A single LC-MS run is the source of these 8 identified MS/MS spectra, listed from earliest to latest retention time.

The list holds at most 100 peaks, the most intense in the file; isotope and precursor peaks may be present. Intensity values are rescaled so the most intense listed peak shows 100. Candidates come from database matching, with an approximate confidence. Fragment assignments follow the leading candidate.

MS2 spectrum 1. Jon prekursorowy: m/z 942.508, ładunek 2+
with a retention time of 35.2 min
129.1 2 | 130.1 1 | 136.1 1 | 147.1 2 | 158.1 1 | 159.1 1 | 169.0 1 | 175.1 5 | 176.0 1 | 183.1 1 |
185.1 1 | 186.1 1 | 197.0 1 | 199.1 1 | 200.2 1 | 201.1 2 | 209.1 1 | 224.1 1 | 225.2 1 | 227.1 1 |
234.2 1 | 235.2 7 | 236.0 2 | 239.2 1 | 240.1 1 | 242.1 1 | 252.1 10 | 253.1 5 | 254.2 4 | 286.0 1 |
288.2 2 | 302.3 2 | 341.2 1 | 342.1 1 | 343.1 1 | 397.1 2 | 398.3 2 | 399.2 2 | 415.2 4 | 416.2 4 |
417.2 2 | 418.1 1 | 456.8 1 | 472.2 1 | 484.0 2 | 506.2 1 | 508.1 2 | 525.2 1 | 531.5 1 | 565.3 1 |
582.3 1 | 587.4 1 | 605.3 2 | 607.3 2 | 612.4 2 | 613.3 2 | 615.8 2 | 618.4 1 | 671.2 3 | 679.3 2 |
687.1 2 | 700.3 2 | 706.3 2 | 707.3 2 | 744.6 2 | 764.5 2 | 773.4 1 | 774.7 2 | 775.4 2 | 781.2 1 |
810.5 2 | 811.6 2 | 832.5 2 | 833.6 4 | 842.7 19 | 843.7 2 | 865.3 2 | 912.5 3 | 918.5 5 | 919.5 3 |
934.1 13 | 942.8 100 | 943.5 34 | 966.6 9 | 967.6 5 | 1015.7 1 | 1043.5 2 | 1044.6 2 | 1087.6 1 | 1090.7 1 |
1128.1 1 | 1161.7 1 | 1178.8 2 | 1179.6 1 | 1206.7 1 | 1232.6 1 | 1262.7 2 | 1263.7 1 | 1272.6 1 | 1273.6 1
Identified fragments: 175.1 y1, 612.4 y6, 966.6 y9, 484.0 y9^2, 1178.8 y11, 744.6 y14^2, 842.7 y16^2, 201.1 b2, 397.1 b4, 605.3 b6, 706.3 b7, 918.5 b9, 1015.7 b10, 1272.6 b12, 158.1 y1-NH3, 1161.7 y11-NH3, 1262.7 y12-NH3, 183.1 b2-H2O, 587.4 b6-H2O, 775.4 a8, 919.5 b9 M+1, 967.6 y9 M+1, 1179.6 y11 M+1, 1263.7 y12-NH3 M+1, 1273.6 b12 M+1
Peptide: AEPVAHTPDPTRPLAGVR
Match confidence: fairly confident, 90%
Next best: none
Explained intensity: 21%
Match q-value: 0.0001
Source protein: L-carnitine dehydratase/bile acid-inducible protein F (MSMEG_2468, A0QV70)

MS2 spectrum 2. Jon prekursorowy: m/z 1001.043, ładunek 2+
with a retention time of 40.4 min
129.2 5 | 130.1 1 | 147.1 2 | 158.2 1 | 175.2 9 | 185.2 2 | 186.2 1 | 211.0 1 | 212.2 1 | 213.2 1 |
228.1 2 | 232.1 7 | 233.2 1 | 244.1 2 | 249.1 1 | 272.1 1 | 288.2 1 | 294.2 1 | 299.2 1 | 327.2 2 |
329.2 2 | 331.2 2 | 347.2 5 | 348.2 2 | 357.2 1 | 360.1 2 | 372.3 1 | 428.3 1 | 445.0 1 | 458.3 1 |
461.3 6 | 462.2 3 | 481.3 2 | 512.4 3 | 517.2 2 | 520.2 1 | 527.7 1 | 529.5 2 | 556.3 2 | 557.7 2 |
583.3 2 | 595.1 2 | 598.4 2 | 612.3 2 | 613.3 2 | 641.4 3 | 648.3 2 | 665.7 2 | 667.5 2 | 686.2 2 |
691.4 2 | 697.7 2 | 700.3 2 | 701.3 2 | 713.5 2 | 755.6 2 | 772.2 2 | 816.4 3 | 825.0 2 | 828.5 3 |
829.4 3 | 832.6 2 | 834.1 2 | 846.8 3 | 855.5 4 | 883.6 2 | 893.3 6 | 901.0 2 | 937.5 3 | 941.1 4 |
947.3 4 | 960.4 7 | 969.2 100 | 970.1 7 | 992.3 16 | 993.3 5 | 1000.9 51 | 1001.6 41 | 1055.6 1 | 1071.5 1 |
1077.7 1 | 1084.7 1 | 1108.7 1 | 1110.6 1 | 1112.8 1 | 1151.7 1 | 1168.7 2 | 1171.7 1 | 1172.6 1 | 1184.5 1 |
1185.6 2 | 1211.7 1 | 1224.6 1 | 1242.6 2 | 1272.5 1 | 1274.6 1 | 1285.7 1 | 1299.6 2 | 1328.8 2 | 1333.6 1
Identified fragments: 175.2 y1, 228.1 b2, 556.3 b5, 816.4 b7, 512.4 y4-NH3, 583.3 y5-NH3, 937.5 y8-H2O, 1168.7 y10-NH3, 641.4 a6, 992.3 prec-H2O^2
Peptide: VKAQEIM[Oxidation]TELEIAPTRR
Match confidence: fairly confident, 90%
Next best: none
Explained intensity: 11%
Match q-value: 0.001
Source protein: Integration host factor (mIHF, A0QWS8)

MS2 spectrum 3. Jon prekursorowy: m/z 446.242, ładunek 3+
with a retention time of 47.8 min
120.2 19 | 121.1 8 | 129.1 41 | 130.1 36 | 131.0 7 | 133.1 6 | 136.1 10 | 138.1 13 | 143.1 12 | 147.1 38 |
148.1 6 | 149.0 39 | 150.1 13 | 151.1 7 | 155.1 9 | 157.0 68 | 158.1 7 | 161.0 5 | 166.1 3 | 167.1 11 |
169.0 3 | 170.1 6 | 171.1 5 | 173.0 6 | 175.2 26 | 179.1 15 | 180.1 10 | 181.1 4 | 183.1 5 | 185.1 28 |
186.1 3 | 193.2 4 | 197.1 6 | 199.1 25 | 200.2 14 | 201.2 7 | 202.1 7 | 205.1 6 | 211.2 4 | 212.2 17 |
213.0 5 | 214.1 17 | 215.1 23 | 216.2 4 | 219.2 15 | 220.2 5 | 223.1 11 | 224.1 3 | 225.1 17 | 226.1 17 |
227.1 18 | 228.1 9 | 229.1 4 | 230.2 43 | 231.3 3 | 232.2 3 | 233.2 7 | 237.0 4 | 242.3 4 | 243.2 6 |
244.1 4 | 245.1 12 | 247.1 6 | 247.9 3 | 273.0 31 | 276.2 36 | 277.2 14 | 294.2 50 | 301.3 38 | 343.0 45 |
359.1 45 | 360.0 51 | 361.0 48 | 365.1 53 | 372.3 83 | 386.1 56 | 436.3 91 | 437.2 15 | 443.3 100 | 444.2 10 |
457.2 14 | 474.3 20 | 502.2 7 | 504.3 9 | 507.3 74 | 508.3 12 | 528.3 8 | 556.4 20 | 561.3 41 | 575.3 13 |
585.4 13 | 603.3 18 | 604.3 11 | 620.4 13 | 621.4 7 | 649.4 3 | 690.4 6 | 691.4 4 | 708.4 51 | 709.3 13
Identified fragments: 147.1 y1, 603.3 b5, 129.1 y1-H2O, 185.1 b2-H2O, 175.2 a2, 359.1 b3 or b6^2, 457.2 b4-NH3 or y4-NH3, 474.3 y4 or b4, 120.2 Imm-F
Peptide: TTRDEIFVDLK
Match confidence: fairly confident, 90%
Next best: none
Explained intensity: 13%
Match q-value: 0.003
Source protein: Bifunctional protein FolD (folD, A0QSY5)

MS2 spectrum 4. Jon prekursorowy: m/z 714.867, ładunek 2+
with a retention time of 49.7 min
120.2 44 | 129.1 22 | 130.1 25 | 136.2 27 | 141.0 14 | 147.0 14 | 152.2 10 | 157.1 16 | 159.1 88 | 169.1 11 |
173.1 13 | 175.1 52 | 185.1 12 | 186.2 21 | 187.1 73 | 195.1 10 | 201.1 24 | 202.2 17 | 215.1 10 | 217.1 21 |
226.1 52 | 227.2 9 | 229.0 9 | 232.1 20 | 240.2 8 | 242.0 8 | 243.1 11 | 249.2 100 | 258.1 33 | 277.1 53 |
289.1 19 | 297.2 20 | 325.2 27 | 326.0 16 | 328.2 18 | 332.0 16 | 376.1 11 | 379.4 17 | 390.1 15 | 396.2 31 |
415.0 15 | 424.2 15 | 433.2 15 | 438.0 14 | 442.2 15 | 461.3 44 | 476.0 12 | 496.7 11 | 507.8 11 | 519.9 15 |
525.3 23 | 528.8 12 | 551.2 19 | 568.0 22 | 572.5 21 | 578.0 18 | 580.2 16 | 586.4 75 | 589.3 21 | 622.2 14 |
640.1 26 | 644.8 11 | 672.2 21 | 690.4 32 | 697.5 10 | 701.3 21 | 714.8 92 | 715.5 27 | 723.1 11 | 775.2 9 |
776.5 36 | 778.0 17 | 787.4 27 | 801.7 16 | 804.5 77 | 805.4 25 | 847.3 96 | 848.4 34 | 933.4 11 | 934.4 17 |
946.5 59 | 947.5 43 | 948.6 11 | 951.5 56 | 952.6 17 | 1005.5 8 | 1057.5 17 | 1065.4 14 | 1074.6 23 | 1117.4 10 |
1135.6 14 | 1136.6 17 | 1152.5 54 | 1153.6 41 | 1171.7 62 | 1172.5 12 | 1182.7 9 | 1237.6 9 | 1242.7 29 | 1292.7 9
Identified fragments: 175.1 y1, 776.5 y6, 847.3 y7, 424.2 y7^2, 946.5 y8, 1074.6 y9, 1171.7 y10, 586.4 y10^2, 1242.7 y11, 187.1 b2, 258.1 b3, 1057.5 y9-NH3, 169.1 b2-H2O, 240.2 b3-H2O, 1237.6 b12-NH3, 159.1 a2, 848.4 y7 M+1, 947.5 y8 M+1, 1172.5 y10 M+1
Peptide: SVAPQVAC[Carbamidomethyl]NVLDR
Match confidence: confident, 99%
Next best: none
Explained intensity: 30%
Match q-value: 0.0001

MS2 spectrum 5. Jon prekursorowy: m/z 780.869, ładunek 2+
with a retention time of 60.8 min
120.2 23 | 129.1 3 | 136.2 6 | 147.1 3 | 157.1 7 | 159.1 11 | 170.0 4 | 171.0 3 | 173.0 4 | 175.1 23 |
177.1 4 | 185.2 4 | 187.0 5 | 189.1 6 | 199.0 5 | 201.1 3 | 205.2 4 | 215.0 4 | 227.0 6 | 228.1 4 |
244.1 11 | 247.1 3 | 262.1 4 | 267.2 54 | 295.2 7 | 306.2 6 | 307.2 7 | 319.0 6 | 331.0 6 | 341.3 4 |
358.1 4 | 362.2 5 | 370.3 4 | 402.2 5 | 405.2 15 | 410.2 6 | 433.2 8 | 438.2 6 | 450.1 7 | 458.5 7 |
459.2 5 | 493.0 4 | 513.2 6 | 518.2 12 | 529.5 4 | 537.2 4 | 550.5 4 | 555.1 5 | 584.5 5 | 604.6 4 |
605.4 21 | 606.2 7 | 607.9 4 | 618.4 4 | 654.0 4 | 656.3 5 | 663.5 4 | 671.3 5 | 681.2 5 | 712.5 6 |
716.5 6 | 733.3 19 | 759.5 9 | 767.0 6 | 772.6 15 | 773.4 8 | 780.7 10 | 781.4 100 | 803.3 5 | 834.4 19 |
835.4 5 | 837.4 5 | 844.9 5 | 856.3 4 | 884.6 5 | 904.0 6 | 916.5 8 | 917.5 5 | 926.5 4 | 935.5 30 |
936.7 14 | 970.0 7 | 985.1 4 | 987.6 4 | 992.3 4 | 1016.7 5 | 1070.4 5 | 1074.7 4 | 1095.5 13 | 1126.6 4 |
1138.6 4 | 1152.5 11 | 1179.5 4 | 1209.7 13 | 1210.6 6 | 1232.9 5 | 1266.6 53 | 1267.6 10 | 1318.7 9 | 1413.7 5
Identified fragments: 175.1 y1, 306.2 y2, 405.2 y3, 518.2 y4, 605.4 y5, 733.3 y6, 834.4 y7, 935.5 y8, 1095.5 y9, 1152.5 y10, 1209.7 y11, 1266.6 y12, 1413.7 y13, 295.2 b2, 157.1 y1-H2O, 1138.6 b11-H2O, 267.2 a2, 438.2 a5, 606.2 y5 M+1, 835.4 y7 M+1, 936.7 y8 M+1, 1210.6 y11 M+1, 1267.6 y12 M+1
Peptide: FFGGGC[Carbamidomethyl]TTQSIVMR
Match confidence: confident, 99%
Next best: none
Explained intensity: 41%
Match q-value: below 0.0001
Source protein: Fructose-1,6-bisphosphatase (glpX, I7FJN7)

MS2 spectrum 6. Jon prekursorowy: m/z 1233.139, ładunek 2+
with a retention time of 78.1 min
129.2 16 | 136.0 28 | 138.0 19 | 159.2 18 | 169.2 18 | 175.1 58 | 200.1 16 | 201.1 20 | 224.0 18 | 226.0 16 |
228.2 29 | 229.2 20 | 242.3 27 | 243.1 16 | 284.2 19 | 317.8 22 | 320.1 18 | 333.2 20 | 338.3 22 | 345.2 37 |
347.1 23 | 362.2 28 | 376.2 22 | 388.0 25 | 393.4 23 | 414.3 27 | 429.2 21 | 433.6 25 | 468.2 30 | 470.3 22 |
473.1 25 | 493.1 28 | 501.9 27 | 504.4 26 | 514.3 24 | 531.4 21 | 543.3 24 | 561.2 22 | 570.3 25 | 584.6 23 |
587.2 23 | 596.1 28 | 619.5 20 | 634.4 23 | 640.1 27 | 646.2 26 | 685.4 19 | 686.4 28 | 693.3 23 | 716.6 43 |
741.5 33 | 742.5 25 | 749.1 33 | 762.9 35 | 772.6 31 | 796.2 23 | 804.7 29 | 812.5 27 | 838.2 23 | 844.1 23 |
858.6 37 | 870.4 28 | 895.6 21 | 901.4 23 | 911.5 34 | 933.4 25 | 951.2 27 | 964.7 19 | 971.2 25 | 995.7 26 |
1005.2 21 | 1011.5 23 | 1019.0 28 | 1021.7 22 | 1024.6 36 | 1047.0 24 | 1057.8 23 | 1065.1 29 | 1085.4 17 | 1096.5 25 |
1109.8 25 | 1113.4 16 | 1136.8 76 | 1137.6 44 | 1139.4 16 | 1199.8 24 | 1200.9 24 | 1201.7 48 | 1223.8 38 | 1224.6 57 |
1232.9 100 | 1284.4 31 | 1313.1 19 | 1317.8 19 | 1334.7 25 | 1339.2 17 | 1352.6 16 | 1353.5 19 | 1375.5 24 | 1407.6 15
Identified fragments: 175.1 y1, 345.2 y3, 741.5 y7, 812.5 y8, 911.5 y9, 1136.8 y11, 1223.8 y12, 1352.6 y13, 685.4 b7, 1113.4 b11, 1021.7 y10-H2O, 468.2 b5-H2O, 901.4 a9, 1137.6 y11 M+1
Peptide: TLGDVQAM[Oxidation]PALESPQVAPVAEAVR
Match confidence: fairly confident, 90%
Next best: none
Explained intensity: 18%
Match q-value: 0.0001
Source protein: Uroporphyrinogen decarboxylase (hemE, A0QW23)

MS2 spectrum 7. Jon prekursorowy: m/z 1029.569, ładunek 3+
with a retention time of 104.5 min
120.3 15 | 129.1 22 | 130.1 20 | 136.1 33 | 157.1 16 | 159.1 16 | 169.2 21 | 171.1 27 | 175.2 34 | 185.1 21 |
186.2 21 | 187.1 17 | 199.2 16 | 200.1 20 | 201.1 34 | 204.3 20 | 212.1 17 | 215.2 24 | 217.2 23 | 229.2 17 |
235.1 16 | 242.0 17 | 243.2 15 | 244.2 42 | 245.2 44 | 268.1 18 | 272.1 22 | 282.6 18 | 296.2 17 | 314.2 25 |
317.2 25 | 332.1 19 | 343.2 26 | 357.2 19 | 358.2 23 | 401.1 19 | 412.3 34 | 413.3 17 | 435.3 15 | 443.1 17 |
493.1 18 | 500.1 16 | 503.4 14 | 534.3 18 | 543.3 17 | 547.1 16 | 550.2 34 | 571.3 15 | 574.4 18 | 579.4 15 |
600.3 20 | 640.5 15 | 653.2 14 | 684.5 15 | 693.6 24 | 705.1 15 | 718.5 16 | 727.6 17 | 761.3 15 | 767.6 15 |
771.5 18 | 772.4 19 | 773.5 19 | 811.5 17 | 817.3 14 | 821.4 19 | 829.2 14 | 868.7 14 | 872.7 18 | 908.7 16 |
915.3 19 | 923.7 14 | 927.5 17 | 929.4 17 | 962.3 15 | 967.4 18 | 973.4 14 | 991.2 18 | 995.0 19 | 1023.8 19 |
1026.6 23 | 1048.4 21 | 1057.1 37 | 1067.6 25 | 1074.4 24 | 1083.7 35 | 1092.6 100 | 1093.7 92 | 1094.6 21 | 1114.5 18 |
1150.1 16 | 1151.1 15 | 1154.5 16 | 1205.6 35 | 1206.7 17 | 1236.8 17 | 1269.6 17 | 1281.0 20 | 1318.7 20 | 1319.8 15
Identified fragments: 175.2 y1, 761.3 y7, 908.7 y8, 1092.6 y10, 1205.6 y11, 1318.7 y12, 1057.1 y20^2, 314.2 b3, 443.1 b4, 811.5 b16^2, 157.1 y1-H2O, 357.2 y3-H2O, 358.2 y3-NH3, 296.2 b3-H2O, 215.2 a2, 1023.8 prec-H2O^3, 120.3 Imm-F, 136.1 Imm-Y, 1206.7 y11 M+1, 1319.8 y12 M+1
Peptide: ELAEYVAAKPPAGVQPFIIPSFTALTTVR
Match confidence: fairly confident, 90%
Next best: none
Explained intensity: 24%
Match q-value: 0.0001
Source protein: L-erythrulose-1-phosphate isomerase (lerI, A0R756)

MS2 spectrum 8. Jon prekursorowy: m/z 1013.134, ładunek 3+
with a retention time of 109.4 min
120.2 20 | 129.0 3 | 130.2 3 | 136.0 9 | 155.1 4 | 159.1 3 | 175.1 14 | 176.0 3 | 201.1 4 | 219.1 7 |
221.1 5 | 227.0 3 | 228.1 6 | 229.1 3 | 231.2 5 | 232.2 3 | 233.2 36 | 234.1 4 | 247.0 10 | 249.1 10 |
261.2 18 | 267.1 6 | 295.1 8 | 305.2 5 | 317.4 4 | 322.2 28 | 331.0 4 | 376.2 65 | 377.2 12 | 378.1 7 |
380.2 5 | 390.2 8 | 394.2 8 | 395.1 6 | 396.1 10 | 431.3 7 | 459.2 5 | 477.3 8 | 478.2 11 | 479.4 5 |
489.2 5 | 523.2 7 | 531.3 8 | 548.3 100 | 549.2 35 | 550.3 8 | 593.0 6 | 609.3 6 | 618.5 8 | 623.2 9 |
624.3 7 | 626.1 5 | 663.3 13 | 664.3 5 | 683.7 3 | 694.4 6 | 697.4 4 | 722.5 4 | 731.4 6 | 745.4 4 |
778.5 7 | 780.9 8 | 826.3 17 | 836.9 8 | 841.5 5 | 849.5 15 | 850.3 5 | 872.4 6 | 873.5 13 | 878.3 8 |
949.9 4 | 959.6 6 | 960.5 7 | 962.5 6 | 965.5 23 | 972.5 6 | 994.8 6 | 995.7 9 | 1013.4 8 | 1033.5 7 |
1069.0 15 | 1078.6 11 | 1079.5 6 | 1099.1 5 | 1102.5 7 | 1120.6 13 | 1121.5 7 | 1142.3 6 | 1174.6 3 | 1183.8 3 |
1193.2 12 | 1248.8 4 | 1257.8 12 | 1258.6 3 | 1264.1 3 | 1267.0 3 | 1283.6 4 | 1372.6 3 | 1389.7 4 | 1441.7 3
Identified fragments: 175.1 y1, 322.2 y2, 548.3 y4, 663.3 y5, 778.5 y6, 849.5 y7, 962.5 y8, 1033.5 y9, 836.9 y15^2, 872.4 y16^2, 1069.0 y20^2, 1142.3 y21^2, 261.2 b2, 376.2 b3, 305.2 y2-NH3, 489.2 b4-H2O, 233.2 a2, 1120.6 y10 or b9, 1257.8 y11 or y23-NH3^2, 120.2 Imm-F, 377.2 b3 M+1, 549.2 y4 M+1, 664.3 y5 M+1, 850.3 y7 M+1
Peptide: FLDMFTFFASSALGMNHSALADDPEFR
Match confidence: confident, 99%
Next best: none
Explained intensity: 49%
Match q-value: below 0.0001
Source protein: L-lysine-epsilon aminotransferase (lat, I7FH82)

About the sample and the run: The analysed material came from Mycolicibacterium smegmatis. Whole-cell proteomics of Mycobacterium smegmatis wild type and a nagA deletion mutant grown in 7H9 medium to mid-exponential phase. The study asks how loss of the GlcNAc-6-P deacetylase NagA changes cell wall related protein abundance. Sample conditions: material: whole cells; medium: Middlebrook 7H9; time: mid-exponential phase (OD600 0.8); genotype: nagA deletion mutant. Digested with trypsin. Source instrument: Orbitrap Fusion. Fragment masses are of low resolution, good to about 0.5 m/z.